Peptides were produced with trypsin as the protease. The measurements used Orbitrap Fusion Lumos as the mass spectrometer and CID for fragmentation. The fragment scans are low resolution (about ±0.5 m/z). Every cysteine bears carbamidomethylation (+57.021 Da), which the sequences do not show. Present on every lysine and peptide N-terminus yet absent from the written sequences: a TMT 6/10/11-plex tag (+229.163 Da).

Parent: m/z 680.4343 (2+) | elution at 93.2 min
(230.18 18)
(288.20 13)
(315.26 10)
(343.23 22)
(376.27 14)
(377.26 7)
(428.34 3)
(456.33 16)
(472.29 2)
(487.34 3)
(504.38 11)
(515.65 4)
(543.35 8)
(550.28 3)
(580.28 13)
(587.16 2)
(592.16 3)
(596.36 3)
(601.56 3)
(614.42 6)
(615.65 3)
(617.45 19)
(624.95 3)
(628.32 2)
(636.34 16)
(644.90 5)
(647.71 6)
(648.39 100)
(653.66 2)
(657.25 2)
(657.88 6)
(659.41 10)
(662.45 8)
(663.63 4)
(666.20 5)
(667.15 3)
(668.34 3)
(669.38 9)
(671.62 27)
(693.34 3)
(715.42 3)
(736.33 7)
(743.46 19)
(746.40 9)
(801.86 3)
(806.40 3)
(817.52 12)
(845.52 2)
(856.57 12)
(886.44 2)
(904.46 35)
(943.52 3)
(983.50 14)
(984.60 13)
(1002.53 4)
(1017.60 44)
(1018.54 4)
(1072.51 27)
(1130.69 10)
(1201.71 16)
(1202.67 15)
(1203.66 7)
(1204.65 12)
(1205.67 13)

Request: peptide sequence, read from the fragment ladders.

The precursor at m/z 680.4343 with charge 2+ has a neutral mass of 1358.854 Da.

We read the y series from the C-terminus, starting from water plus a proton (19.018):
y1 376.27: +357.25 = K(+229.16)
y2 504.38: +128.11 = Q
y3 617.45: +113.07 = L/I
y4 746.40: +128.95 = E
y5 817.52: +71.12 = A
y6 904.46: +86.94 = S
y7 1017.60: +113.14 = L/I
The gap from the last y ion to the whole peptide (MH+) is 342.26, which corresponds to L/I with the terminal +229.16

Take a proton (1.007) as the start and read the b series from the N-terminus:
b1 343.23: +342.22 = L/I with the terminal +229.16
b2 456.33: +113.10 = L/I
b3 543.35: +87.02 = S
b4 614.42: +71.07 = A
b5 743.46: +129.04 = E
b6 856.57: +113.11 = L/I
b7 984.60: +128.03 = Q
The whole peptide (MH+ - H2O) lies 357.25 above the last b ion, matching K(+229.16)

Peptide matched to the spectrum: IISAELQK, computed mass 1358.854 Da. The steps do not tell L from I, so the letters chosen there are not shown by the ladders.

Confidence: firm
Labelled peaks: a1 (315.26) | b1 (343.23) | y1 (376.27) | a2 (428.34) | b2 (456.33) | y2-NH3 (487.34) | y2 (504.38) | b3 (543.35) | b4-H2O (596.36) | b4 (614.42) | y3 (617.45) | precursor-H2O^2+ (671.62) | a5 (715.42) | b5 (743.46) | y4 (746.40) | y5 (817.52) | b6 (856.57) | y6-H2O (886.44) | y6 (904.46) | b7 (984.60) | y7 (1017.60) | y7 iso1 (1018.54)